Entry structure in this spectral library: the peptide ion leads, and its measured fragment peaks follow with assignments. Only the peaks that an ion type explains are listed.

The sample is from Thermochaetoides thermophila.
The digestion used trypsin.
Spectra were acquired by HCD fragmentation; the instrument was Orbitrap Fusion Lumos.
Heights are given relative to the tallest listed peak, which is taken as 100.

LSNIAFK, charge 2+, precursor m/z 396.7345
• Peak: 183.112 / 4 <b2-H2O>
• Peak: 185.128 / 3 <IA internal>
• Peak: 200.139 / 11 <NI-CO internal>
• Peak: 201.123 / 18 <b2>
• Peak: 202.082 / 22 <SN internal>
• Peak: 228.134 / 21 <NI internal>
• Peak: 276.170 / 6 <y2-H2O>
• Peak: 294.181 / 47 <y2>
• Peak: 297.156 / 5 <b3-H2O>
• Peak: 299.171 / 15 <NIA internal>
• Peak: 315.166 / 34 <b3>
• Peak: 365.218 / 42 <y3>
• Peak: 386.203 / 24 <SNIA internal>
• Peak: 478.302 / 14 <y4>
• Peak: 575.319 / 5 <y5-NH3>
• Peak: 592.345 / 33 <y5>
• Peak: 661.367 / 7 <y6-H2O>
• Peak: 662.355 / 5 <y6-NH3>
• Peak: 679.377 / 100 <y6>
Estimated confidence: firm